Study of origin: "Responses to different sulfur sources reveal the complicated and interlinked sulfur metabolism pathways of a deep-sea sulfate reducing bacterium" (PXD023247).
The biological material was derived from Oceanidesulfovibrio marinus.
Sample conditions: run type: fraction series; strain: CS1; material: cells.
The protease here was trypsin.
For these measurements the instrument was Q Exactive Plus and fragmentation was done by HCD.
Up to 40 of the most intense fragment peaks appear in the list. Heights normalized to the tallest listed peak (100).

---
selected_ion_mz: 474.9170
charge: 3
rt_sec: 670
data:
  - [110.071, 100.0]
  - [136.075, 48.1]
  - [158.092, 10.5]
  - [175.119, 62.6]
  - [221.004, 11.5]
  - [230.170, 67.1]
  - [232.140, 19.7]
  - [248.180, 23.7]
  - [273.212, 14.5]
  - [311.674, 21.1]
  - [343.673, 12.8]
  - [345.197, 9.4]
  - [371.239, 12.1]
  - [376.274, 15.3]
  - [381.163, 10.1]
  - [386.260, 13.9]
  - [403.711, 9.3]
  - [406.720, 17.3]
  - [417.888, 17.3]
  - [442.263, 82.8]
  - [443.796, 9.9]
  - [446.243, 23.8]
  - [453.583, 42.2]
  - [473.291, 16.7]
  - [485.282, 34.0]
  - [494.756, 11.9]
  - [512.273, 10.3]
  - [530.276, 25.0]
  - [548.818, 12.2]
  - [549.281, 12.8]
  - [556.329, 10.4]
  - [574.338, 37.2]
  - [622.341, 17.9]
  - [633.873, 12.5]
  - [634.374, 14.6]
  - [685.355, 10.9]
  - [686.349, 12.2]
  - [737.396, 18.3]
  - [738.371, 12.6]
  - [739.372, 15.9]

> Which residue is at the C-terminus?
R, that is, arginine.

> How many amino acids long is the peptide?
10 residues in total.

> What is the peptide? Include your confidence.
{"[TMT6plex]-ATATYHNIM[Oxidation]R": "very high"}

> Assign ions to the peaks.
110.071 = Imm-H | 230.170 = cleaved tag | 175.119 = y1 | 136.075 = Imm-Y | 453.583 = precursor-CH4SO^3 | 574.338 = b4 | 485.282 = y4-CH4SO | 311.674 = y5-CH4SO^2 | 737.396 = b5 | 622.341 = y5-CH4SO | 473.291 = b3 | 273.212 = a1 | 549.281 = y4 | 343.673 = y5^2 | 371.239 = y3-CH4SO | 494.756 = b7^2 | 158.092 = y1-NH3 | 556.329 = b4-H2O

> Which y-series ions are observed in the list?
y1, y4 and y5.

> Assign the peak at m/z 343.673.
You are looking at y5^2 at m/z 343.673, which corresponds to the last 5 residues (HNIMR), charge 2+.